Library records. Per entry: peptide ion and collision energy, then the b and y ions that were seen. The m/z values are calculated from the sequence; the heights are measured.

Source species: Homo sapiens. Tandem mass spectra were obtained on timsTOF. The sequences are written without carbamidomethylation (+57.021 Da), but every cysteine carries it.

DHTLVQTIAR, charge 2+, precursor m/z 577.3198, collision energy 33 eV
mz:253.0931 int:466 [b2+]
mz:354.1408 int:333 [b3+]
mz:460.2878 int:206 [y4+]
mz:467.2249 int:70 [b4+]
mz:566.2933 int:231 [b5+]
mz:588.3464 int:311 [y5+]
mz:687.4148 int:327 [y6+]
mz:694.3519 int:162 [b6+]
mz:795.3995 int:231 [b7+]
mz:800.4988 int:193 [y7+]
mz:901.5466 int:999 [y8+]

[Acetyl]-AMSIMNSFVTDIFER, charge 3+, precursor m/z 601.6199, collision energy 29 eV
mz:304.1616 int:566 [y2+]
mz:451.2299 int:536 [y3+]
mz:564.3140 int:999 [y4+]
mz:679.3409 int:500 [y5+]
mz:777.3270 int:579 [b7+]
mz:780.3887 int:597 [y6+]

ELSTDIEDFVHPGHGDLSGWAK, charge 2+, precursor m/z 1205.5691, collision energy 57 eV
mz:243.1339 int:999 [b2+]
mz:461.2507 int:438 [y4+]
mz:546.2406 int:628 [b5+]
mz:661.3668 int:695 [y6+]
mz:788.3672 int:466 [b7+]
mz:833.4152 int:295 [y8+]
mz:903.3942 int:599 [b8+]
mz:970.4741 int:380 [y9+]
mz:1027.4956 int:485 [y10+]
mz:1124.5483 int:485 [y11+]
mz:1261.6073 int:95 [y12+]
mz:1286.5900 int:361 [b11+]